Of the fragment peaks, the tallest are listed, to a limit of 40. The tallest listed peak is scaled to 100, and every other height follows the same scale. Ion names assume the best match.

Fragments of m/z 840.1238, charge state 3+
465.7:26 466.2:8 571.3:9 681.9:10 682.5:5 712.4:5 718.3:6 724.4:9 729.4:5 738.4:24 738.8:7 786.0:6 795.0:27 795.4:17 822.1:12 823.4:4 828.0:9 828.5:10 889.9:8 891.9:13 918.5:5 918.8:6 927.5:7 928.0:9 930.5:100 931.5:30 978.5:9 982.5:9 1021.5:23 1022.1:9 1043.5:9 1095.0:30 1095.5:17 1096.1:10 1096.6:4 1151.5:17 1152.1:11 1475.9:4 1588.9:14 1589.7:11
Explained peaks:
y8++: 465.7
y5: 571.3
b13++: 681.9
y6: 718.3
b14-H2O++: 729.4
b14++: 738.4
b15-H2O++: 786.0
b15++: 795.0
y16++: 889.9
b17-H2O++: 891.9
y8: 930.5
y8 M+1: 931.5
y18++: 982.5
y9: 1043.5
b14: 1475.9
b15: 1588.9
b15 M+1: 1589.7
Candidates:
1. EIVLTALGEGIHELLPDFPEVAR: good
PTMs: none; Molecular formula: C115H184N28O35; Precursor mass error: +0.7 ppm; Share of listed intensity explained: 56%; Cleavages seen: 7 of 22; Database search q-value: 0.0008; Neutral mass: 2517.350 Da

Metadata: Enzyme used for proteolysis: trypsin. The instrument was LTQ Orbitrap Elite. Fragment masses are of low resolution, good to about 0.5 m/z.